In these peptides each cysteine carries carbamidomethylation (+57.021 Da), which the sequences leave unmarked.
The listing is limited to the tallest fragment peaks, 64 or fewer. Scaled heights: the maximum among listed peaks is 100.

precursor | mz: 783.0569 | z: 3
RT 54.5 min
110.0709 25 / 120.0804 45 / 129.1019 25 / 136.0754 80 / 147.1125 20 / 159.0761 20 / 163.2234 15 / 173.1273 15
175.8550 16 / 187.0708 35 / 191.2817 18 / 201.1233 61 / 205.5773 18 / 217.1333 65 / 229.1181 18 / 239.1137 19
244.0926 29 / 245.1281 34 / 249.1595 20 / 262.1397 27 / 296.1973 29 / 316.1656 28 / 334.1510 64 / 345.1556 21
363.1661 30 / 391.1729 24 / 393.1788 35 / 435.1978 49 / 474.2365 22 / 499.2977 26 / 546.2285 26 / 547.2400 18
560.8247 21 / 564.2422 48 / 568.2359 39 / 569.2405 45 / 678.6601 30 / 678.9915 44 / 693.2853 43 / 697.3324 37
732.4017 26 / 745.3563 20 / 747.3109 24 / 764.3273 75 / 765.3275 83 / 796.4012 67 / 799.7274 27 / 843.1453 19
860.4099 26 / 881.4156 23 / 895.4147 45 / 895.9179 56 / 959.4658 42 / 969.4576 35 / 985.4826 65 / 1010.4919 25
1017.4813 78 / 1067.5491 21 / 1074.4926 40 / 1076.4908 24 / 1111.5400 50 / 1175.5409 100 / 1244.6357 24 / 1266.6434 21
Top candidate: ISIPFASEEELLHIM(ox)EVMDK [strong, 90%]
Modifications: oxidation on M15
Calculated mass: 2346.1487 Da
Precursor mass error: +0.1 ppm
Backbone bonds with an ion: 9 of 19
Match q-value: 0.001
Protein match: Chromosome partitioning protein ParB (CTM62_07490, A0A2D3L7Q8)
Protein's organism: Prevotella intermedia
Precursor neutral mass: 2346.149 Da
Order taken from the database: P4-F5, A6-E10, L11-H13, I14-V17
Fragment assignments: immonium H 110.0709, immonium F 120.0804, y1-H2O 129.1019, y1 147.1125, a2 173.1273, b2 201.1233, y2 262.1397, b3-H2O 296.1973, y3 393.1788, y4-H2O 474.2365, y17+++ 678.6601, y17+++ M+1 678.9915, y19+++ 745.3563, y7 881.4156, y15++ 895.4147, y15++ M+1 895.9179, y17-CH4SO++ 985.4826, y17++ 1017.4813, y9-CH4SO 1067.5491, y10 1244.6357
Apparently also in the isolation window: GEGFTDYVDM(ox)IFR (2+, m/z 783.35): b2 187.0708, b3 244.0926, y5 697.3324, y6 796.4012, y7 959.4658, y8 1074.4926, y9 1175.5409

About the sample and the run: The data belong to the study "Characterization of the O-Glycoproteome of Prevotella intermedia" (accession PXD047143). The sample is from Prevotella intermedia ATCC 25611 = DSM 20706. Sample conditions: strain: ATCC 25611. Enzyme: trypsin. The peptides were measured on Orbitrap Fusion Lumos.